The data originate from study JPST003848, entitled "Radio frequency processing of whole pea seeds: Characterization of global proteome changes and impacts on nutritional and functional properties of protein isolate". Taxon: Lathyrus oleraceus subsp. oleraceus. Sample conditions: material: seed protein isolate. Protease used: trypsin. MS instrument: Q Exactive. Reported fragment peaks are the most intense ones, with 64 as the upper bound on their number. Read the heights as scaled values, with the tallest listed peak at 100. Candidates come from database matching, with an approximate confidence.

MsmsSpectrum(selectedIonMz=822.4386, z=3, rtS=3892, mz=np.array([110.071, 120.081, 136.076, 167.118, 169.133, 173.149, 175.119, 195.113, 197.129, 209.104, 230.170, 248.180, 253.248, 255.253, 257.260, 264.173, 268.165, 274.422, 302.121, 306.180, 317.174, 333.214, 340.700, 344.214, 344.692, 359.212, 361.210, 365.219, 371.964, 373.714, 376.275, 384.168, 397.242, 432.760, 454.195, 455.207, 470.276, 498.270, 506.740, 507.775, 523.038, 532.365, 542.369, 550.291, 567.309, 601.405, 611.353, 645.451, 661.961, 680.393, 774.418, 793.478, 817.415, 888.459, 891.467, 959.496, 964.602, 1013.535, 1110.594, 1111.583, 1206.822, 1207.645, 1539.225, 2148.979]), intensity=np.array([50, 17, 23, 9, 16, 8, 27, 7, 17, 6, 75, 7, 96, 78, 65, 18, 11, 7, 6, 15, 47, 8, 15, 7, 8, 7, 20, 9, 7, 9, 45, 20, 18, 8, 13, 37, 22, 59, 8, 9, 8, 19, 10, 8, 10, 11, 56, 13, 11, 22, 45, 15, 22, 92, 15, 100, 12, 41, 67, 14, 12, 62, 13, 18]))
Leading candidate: [TMT6plex]-MHLYNAWLPPPVAAQTAAER, 0.99
Modified residues: a TMT 6/10/11-plex tag on the N-terminus | Matched intensity: 52% | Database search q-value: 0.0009 | From protein: Proteasome activator subunit 4 (KIW84_054632, A0A9D4WVV0) | Residues: 1-20 | Organism: Pisum sativum | Neutral mass: 2464.294 Da
Fragment annotation: y1 = 175.119, y8 = 817.415, y10 = 1013.535, y11 = 1110.594, y12 = 1207.645, b1 = 361.210, b2 = 498.270, b3 = 611.353, b3^2+ = 306.180, b4 = 774.418, b5 = 888.459, b6 = 959.496, a1 = 333.214, a2 = 470.276, int. PP-CO = 167.118, int. PV-CO = 169.133, int. PP = 195.113, int. PV = 197.129, int. PVA = 268.165, int. PPVA = 365.219, H immonium = 110.071, Y immonium = 136.076, intact tag = 230.170